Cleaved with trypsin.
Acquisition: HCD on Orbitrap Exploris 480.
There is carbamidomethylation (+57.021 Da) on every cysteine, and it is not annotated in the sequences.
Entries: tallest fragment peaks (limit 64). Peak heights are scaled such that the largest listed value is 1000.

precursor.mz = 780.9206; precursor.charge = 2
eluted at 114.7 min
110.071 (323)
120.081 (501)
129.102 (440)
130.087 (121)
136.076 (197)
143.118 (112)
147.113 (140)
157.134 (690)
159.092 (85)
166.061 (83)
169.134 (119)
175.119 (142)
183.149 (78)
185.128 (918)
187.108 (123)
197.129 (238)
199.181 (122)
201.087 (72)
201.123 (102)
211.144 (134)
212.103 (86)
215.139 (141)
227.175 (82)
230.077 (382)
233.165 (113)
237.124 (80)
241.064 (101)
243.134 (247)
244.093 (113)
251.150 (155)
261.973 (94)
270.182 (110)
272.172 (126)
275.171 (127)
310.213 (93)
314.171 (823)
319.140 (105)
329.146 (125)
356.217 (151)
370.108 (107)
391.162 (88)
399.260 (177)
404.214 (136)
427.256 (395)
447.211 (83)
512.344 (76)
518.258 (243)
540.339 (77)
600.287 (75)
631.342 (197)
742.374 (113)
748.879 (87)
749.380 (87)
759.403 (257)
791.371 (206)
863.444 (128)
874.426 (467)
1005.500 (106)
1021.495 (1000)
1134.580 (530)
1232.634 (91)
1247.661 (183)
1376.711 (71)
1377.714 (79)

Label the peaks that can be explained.
y1 +K 147.113, y3 +GA 275.171, y4 +E 404.214, y5 +N 518.258, y6 +L 631.342, y7 +Q 759.403, y8 +D 874.426, y9 +F 1021.495, y10 +L 1134.580, y11 +L 1247.661, y12 +E 1376.711, b2 +AL 185.128, b3 +E 314.171, b4 +L 427.256, b5 +L 540.339, y1-H2O 129.102, y1-NH3 130.087, y2-NH3 201.123, y7-NH3 742.374, a2 157.134, a4 399.260, a5 512.344, int LL-CO 199.181, int LE-CO 215.139, int LL 227.175, int LE 243.134, int DQ 244.093, int LEL 356.217, int FDQ 391.162, imm F 120.081, y12 isotope 1377.714

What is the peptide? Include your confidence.
ALELLFDQLNEGAK [0.99]

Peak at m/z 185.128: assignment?
You are looking at b2 at m/z 185.128, which corresponds to the first 2 residues (AL), charge 1+.

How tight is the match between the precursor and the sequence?
The expected m/z is 780.9170, making the error +4.6 ppm.